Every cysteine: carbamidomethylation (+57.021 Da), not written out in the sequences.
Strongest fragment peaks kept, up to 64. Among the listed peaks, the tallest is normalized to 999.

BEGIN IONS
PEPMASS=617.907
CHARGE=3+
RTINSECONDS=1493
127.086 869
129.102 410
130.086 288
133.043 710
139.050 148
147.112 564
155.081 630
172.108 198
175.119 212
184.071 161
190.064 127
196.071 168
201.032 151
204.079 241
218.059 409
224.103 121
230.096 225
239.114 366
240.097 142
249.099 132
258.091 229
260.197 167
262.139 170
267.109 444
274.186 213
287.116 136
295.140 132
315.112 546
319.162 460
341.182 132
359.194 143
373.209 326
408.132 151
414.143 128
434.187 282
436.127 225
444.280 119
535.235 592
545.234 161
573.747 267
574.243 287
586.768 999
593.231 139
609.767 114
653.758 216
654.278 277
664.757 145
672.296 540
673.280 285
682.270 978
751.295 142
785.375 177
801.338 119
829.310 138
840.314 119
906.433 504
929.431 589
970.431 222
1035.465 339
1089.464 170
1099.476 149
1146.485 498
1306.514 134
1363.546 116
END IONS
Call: PCACGCGCGSLHTDGDK (confidence 90%)
Molecular formula: C69H110N24O28S4
Calculated monoisotopic mass: 1850.6804 Da
Backbone bonds with an ion: 13 of 16
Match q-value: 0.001
Protein's organism: Homo sapiens
Neutral mass: 1850.699 Da
Cleavage: one end was not made by the enzyme
Interpreted peaks:
- y_1-H2O, 129.102
- y_1-NH3, 130.086
- imm C(cam), 133.043
- y_1, 147.112
- a_2, 230.096
- b_2, 258.091
- y_2, 262.139
- y_3, 319.162
- y_4, 434.187
- y_5, 535.235
- y_10++, 545.234
- y_11++, 573.747
- y_12++, 653.758
- y_6-H2O, 654.278
- y_6, 672.296
- y_13++, 682.270
- y_7, 785.375
- y_9, 929.431
- y_10, 1089.464
- y_11, 1146.485
- y_12, 1306.514
- y_13, 1363.546

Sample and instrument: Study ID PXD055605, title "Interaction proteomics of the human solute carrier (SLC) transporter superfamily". Taxonomy: Homo sapiens. Conditions of this sample: strain: HEK 293 Jump In T-REx; material: cells; genotype: overexpression of strep-HA-tagged SLC15A3; treatment: doxycycline induction; dose: 1 µg/mL doxycycline; time: 24 h induction; medium: high-glucose DMEM with 10% FBS; extract: StrepTactin affinity purification. The enzyme used for digestion was trypsin. How were the spectra acquired? On Q Exactive, using HCD.